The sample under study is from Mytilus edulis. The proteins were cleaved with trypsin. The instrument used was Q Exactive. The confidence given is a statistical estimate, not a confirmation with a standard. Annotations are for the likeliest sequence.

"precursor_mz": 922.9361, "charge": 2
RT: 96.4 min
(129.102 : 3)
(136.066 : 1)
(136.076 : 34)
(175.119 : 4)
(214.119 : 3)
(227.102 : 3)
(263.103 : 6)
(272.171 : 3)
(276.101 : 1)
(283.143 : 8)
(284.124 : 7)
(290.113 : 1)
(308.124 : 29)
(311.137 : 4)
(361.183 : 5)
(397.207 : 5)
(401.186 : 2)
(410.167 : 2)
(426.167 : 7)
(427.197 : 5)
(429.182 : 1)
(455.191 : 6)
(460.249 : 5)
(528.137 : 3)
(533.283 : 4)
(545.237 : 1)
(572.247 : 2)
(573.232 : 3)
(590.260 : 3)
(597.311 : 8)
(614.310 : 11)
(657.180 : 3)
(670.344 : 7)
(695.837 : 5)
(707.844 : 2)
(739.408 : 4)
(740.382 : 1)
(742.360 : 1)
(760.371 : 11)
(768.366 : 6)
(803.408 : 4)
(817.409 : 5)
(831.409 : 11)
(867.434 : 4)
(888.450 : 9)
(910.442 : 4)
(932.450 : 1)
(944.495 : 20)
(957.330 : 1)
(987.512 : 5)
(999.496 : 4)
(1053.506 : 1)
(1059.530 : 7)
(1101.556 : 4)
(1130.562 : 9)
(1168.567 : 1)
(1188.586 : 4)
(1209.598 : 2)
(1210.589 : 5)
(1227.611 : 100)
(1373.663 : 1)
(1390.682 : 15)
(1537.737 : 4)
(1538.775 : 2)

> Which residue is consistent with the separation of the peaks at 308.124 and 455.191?
Between the peaks lies a gap of 147.067, matching phenylalanine (F), for which the residue mass is 147.068.

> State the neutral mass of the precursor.
1843.858 Da = 2 × (m/z − 1.00728).

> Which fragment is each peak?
{"Y immonium": 136.076, "y1": 175.119, "internal-YF-CO": 283.143, "internal-PAD": 284.124, "b3-H2O": 290.113, "b3": 308.124, "internal-YF": 311.137, "y3": 361.183, "internal-PADL": 397.207, "a4": 427.197, "b4": 455.191, "y4": 460.249, "y5": 597.311, "y11²⁺": 614.310, "y12²⁺": 695.837, "y6-H2O": 742.360, "y6": 760.371, "y7": 831.409, "y8": 944.495, "y9": 1059.530, "y10": 1130.562, "y11-H2O": 1209.598, "y11-NH3": 1210.589, "y11": 1227.611, "y12-NH3": 1373.663, "y12": 1390.682, "y13": 1537.737}

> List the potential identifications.
SGYFYPADLAYHVGER
Confidence in the match: high

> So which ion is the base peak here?
The signal at m/z 1227.611 corresponds to y11, namely the last 11 residues (PADLAYHVGER), charge 1+.

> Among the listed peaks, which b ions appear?
b3 and b4.